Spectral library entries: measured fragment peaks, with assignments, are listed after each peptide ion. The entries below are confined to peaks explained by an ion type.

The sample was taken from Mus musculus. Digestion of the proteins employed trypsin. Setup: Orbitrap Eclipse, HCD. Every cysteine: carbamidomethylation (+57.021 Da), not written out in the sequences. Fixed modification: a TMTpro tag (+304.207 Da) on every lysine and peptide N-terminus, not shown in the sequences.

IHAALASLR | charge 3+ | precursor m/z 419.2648
110.071(100) (imm(H))
157.133(5) (int AL-CO)
158.092(8) (y(1)-NH3)
173.128(8) (int SL-CO)
175.119(23) (y(1))
181.108(3) (int HA-CO)
185.128(6) (int AL)
201.123(4) (int SL)
209.103(5) (int HA)
254.150(7) (int LAS-H2O)
256.165(5) (int AAL)
271.176(8) (y(2)-NH3)
272.160(4) (int LAS)
278.182(71) (b(2)++)
288.203(3) (y(2))
305.214(72) (cleaved tag)
313.701(22) (b(3)++)
343.197(2) (int ALAS)
349.219(11) (b(4)++)
358.208(8) (y(3)-NH3)
390.303(41) (a(1))
429.245(5) (y(4)-NH3)
446.272(27) (y(4))
527.362(3) (a(2))
555.357(12) (b(2))
559.355(28) (y(5))
630.393(39) (y(6))
701.430(31) (y(7))
838.488(7) (y(8))
P(correct): 99%

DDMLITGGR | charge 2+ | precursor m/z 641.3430
112.087(7) (imm(R-NH3))
158.092(16) (y(1)-NH3)
175.119(34) (y(1))
215.114(6) (y(2)-NH3)
232.140(5) (y(2))
247.075(6) (int DM)
272.135(13) (y(3)-NH3)
289.162(12) (y(3))
305.214(18) (cleaved tag)
360.159(7) (int DML)
373.183(16) (y(4)-NH3)
390.209(14) (y(4))
420.241(17) (b(1))
503.293(11) (y(5))
535.268(34) (b(2))
616.377(9) (y(6))
638.314(5) (a(3))
666.308(40) (b(3))
747.418(100) (y(7))
751.397(9) (a(4))
779.393(41) (b(4))
845.418(5) (y(8)-NH3)
862.444(74) (y(8))
892.477(12) (b(5))
P(correct): 99%

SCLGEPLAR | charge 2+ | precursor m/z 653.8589
112.087(3) (imm(R-NH3))
158.092(8) (y(1)-NH3)
175.119(46) (y(1))
229.129(10) (y(2)-NH3)
246.156(5) (y(2))
282.181(7) (int PLA)
305.215(9) (cleaved tag)
331.143(4) (int CLG)
342.213(3) (y(3)-NH3)
392.247(10) (b(1))
439.266(30) (y(4)-NH3)
456.293(100) (y(4))
524.282(4) (a(2))
552.277(16) (b(2))
637.366(6) (a(3))
642.357(10) (y(6))
644.854(4) (p-H2O++)
665.361(14) (b(3))
722.382(19) (b(4))
755.441(9) (y(7))
823.430(14) (a(5))
851.424(53) (b(5))
915.470(10) (y(8))
948.480(4) (b(6))
1033.566(3) (a(7))
1061.566(7) (b(7))
P(correct): 99%

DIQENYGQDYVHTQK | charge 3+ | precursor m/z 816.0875
110.071(82) (imm(H))
136.076(72) (imm(Y))
186.087(7) (int GQ)
226.082(7) (int EN-H2O)
237.134(12) (int VH)
239.114(16) (int HT)
242.150(5) (int IQ)
244.093(14) (int EN)
250.118(8) (int NY-CO)
258.108(6) (int QE)
278.113(7) (int NY)
301.114(15) (int GQD)
305.214(29) (cleaved tag)
367.172(6) (int HTQ)
400.241(23) (y(4)-H2O++)
407.157(6) (int ENY)
409.246(18) (y(4)++)
420.241(100) (b(1))
451.320(68) (y(1))
464.177(14) (int ENYG)
505.330(10) (a(2))
533.325(64) (b(2))
561.368(8) (y(2)-H2O)
562.352(17) (y(2)-NH3)
579.379(49) (y(2))
633.389(9) (a(3))
661.384(65) (b(3))
680.426(83) (y(3))
762.433(12) (a(4))
790.427(53) (b(4))
799.475(13) (y(4)-H2O)
876.475(9) (a(5))
887.445(7) (b(5)-NH3)
904.470(69) (b(5))
916.553(7) (y(5))
1039.537(11) (a(6))
1067.533(18) (b(6))
1124.553(14) (b(7))
1252.614(6) (b(8))
1350.617(6) (b(9)-NH3)
1367.639(19) (b(9))
1530.703(5) (b(10))
P(correct): 99%

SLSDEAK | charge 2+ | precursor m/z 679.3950
305.215(72) (cleaved tag)
364.252(18) (a(1))
392.247(78) (b(1))
451.320(100) (y(1))
477.336(14) (a(2))
487.321(8) (b(2)-H2O)
505.331(22) (b(2))
522.357(36) (y(2))
592.361(14) (b(3))
633.388(9) (y(3)-H2O)
651.399(38) (y(3))
707.390(76) (b(4))
766.427(11) (y(4))
836.432(47) (b(5))
853.458(20) (y(5))
879.478(8) (a(6))
907.469(26) (b(6))
966.540(11) (y(6))
P(correct): 99%

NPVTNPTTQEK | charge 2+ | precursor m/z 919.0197
305.214(29) (cleaved tag)
419.257(100) (b(1))
451.319(35) (y(1))
516.310(13) (b(2))
580.359(11) (y(2))
615.378(20) (b(3))
708.419(12) (y(3))
716.426(9) (b(4))
910.517(24) (y(5))
1007.567(16) (y(6))
P(correct): 99%